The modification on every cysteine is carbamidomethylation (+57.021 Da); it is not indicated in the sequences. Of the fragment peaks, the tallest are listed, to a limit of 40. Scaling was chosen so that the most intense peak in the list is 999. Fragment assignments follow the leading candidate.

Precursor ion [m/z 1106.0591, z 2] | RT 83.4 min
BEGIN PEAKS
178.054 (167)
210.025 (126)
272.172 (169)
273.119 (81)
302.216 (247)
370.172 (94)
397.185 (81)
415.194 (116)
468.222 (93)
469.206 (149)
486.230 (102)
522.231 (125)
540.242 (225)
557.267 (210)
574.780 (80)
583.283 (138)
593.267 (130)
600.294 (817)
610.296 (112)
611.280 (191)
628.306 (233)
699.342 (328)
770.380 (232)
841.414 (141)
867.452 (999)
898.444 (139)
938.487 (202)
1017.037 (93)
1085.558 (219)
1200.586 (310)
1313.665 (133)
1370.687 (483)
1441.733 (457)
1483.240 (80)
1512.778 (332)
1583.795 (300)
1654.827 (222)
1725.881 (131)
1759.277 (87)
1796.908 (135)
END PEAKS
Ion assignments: 867.452 (y8), 600.294 (y5), 1370.687 (y13), 1512.778 (y15), 699.342 (b9), 1200.586 (y11), 1583.795 (y16), 628.306 (b8), 770.380 (b10), 540.242 (b7-NH3), 1654.827 (y17), 1085.558 (y10), 557.267 (b7), 938.487 (y9), 611.280 (b8-NH3), 272.172 (y2), 469.206 (b6-NH3), 841.414 (b11), 898.444 (b12), 1796.908 (y19), 1313.665 (y12), 1725.881 (y18), 415.194 (b5), 610.296 (b8-H2O), 486.230 (b6), 468.222 (b6-H2O), 397.185 (b5-H2O), 273.119 (internal-ASN)
Candidates, best first:
1) AASNAAAAAAAGLDFAPGLPCAPR [0.99]
Modifications: only the fixed ones
Monoisotopic mass: 2210.0902 Da
Precursor mass error: +6.1 ppm
Intensity explained: 79%
Protein's organism: Homo sapiens

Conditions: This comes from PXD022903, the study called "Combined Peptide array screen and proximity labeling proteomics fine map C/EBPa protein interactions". Species sampled: Homo sapiens. Recorded for this sample: strain: NB4; material: cells; genotype: BirA* ligase only (control); extract: neutravidin pulldown of biotinylated proteins; method: BioID, label-free DDA, Q Exactive HF-X. For digestion, trypsin was used. The spectra were recorded with HCD fragmentation.